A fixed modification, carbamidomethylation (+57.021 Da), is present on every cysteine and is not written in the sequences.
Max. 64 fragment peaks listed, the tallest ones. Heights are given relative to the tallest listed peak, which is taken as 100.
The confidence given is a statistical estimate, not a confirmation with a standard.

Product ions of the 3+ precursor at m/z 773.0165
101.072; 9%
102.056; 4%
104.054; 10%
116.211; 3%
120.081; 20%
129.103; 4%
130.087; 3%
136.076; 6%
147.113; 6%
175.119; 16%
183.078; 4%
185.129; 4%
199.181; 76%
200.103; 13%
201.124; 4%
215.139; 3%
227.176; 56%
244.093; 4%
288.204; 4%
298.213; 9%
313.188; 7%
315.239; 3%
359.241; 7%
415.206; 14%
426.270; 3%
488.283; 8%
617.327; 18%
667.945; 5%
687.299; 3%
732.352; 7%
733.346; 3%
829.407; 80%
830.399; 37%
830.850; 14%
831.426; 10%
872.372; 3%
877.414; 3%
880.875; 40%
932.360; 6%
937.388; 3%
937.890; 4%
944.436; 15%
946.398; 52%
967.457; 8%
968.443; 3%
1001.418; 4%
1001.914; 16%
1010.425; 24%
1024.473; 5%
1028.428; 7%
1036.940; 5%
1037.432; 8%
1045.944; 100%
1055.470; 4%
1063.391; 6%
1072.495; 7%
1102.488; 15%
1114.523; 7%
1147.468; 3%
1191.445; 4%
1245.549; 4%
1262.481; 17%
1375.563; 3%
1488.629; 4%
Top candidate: ILAQMTGTEFMQDPDEEALR + a sodium ion in place of a proton (+21.982 Da) (site open)
P(correct): 90%
From protein: LIM domain-binding protein 3 (LDB3, O75112) | Species: Homo sapiens | Precursor neutral mass: 2316.028 Da
Fragment ions: 175.119: y(1); 288.204: y(2); 359.241: y(3); 488.283: y(4); 617.327: y(5); 732.352: y(6); 829.407: y(7); 415.206: y(7) 2+; 944.436: y(8); 1072.495: y(9); 880.875: y(15) 2+; 946.398: y(16) 2+; 1010.425: y(17) 2+; 1045.944: y(18) 2+; 1102.488: y(19) 2+; 227.176: b(2); 298.213: b(3); 426.270: b(4); 967.457: b(9); 1114.523: b(10); 1055.470: y(9)-NH3; 937.388: y(16)-H2O 2+; 937.890: y(16)-NH3 2+; 1001.418: y(17)-H2O 2+; 1001.914: y(17)-NH3 2+; 1036.940: y(18)-H2O 2+; 1037.432: y(18)-NH3 2+; 199.181: a(2); 185.129: int. LA; 200.103: int. AQ; 244.093: int. QD; 313.188: int. LAQ; 101.072: Imm-Q; 102.056: Imm-E; 104.054: Imm-M; 120.081: Imm-F

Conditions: The sample analysed here came from Homo sapiens. Experimental condition: run type: pooled QC; method: Q Exactive HF-X, label-free data-dependent acquisition, unfractionated. Proteolytic enzyme: trypsin. Ions fragmented via HCD.